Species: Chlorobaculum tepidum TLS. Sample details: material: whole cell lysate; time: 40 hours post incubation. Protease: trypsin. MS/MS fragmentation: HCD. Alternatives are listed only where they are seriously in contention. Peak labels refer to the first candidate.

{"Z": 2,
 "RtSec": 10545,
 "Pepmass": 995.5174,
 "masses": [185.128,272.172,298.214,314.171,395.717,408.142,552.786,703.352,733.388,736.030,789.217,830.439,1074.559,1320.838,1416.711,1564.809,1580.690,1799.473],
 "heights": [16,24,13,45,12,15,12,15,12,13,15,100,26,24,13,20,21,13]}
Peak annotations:
733.388  y7
830.439  y8 +P
1074.559  y10 +PF
1416.711  y14
314.171  b3 +VDV
What it could be:
1. VDVIFGPTSPFPPFGIGDK | 0.90
Modifications: none
Chemical formula: C96H140N20O26
Precursor mass error: -2.3 ppm
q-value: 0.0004
From protein: Glutamyl-tRNA(Gln) amidotransferase subunit A (gatA, Q8KFQ4)
Residues: 394-412
Protein's organism: Chlorobaculum tepidum
Neutral mass: 1989.020 Da
Residues the ladder does not order: V1-V3, I4-F5, G6-S9, P10-F11, P13-K19